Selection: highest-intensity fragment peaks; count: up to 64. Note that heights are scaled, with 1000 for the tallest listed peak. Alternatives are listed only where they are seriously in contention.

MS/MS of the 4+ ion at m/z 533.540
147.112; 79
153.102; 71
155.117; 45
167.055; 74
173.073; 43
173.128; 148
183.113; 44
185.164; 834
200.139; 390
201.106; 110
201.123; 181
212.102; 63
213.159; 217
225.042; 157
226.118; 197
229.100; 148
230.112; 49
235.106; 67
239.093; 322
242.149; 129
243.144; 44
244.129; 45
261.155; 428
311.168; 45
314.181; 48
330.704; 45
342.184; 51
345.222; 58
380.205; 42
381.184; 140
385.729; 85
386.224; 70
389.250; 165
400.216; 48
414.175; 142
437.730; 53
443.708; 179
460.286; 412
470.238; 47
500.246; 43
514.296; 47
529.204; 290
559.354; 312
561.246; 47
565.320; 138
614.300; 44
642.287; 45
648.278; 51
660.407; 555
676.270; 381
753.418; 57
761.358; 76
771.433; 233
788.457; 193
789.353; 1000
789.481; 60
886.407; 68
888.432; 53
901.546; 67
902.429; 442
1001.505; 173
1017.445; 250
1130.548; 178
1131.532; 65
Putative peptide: VLDFEHFLPMLQTVAKNK isolated at M+1 [very likely]
Modified residues: none | Calculated monoisotopic mass: 2129.1343 Da | Intensity explained: 46% | Protein: Myosin light polypeptide 6 (MYL6, P60660) | Protein positions: 64-81 | Residues whose order the peaks leave open: V1-L2, D3-L8, P9-M10
Ions assigned: {"147.112": "y1 +K", "261.155": "y2 +N", "389.250": "y3 +K", "460.286": "y4 +A", "559.354": "y5 +V", "660.407": "y6 +T", "330.704": "y6++", "788.457": "y7 +Q", "901.546": "y8 +L", "565.320": "y10++ +PM", "213.159": "b2 +VL", "1001.505": "b8", "243.144": "y2-H2O", "244.129": "y2-NH3", "771.433": "y7-NH3", "385.729": "y7-H2O++", "386.224": "y7-NH3++", "185.164": "a2", "314.181": "int. AKN", "342.184": "int. LPM", "400.216": "int. QTVA", "414.175": "int. FEH", "470.238": "int. PMLQ", "529.204": "int. DFEH", "561.246": "int. FEHF"}

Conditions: Sample: Homo sapiens. Sample details: clinical group: rheumatoid arthritis; material: CD14+ monocytes; method: LC-MS/MS Q Exactive. Cleaved with trypsin. Fragmentation mode: HCD.